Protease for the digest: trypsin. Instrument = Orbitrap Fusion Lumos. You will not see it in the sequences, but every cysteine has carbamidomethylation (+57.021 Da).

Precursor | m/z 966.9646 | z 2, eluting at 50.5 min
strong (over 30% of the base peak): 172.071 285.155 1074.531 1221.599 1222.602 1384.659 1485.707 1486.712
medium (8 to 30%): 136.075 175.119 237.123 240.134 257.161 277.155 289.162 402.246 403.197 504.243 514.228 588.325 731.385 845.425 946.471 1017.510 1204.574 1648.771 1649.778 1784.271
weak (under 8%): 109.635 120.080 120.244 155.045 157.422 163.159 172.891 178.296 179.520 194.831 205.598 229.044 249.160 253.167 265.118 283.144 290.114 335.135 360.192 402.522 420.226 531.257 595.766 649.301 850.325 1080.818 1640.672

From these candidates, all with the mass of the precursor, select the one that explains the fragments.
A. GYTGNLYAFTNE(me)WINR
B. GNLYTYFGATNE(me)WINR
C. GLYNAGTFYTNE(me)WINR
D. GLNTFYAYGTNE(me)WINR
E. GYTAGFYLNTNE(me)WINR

B, which is GNLYTYFGATNE(me)WINR. The counts of b and y ions that match are 7 for A, 15 for B, 8 for C, 9 for D and 7 for E.

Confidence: fairly high
Assigned peaks: 175.119 -> y1, 289.162 -> y2, 402.246 -> y3, 588.325 -> y4, 731.385 -> y5, 845.425 -> y6, 946.471 -> y7, 1017.510 -> y8, 1074.531 -> y9, 1221.599 -> y10, 1384.659 -> y11, 1485.707 -> y12, 1648.771 -> y13, 172.071 -> b2, 285.155 -> b3, 1204.574 -> y10-NH3, 155.045 -> b2-NH3, 531.257 -> b5-H2O, 257.161 -> a3, 237.123 -> internal YT-CO, 249.160 -> internal LY-CO, 265.118 -> internal YT, 277.155 -> internal LY, 120.080 -> imm. F, 136.075 -> imm. Y, 1222.602 -> y10 iso1, 1486.712 -> y12 iso1, 1649.778 -> y13 iso1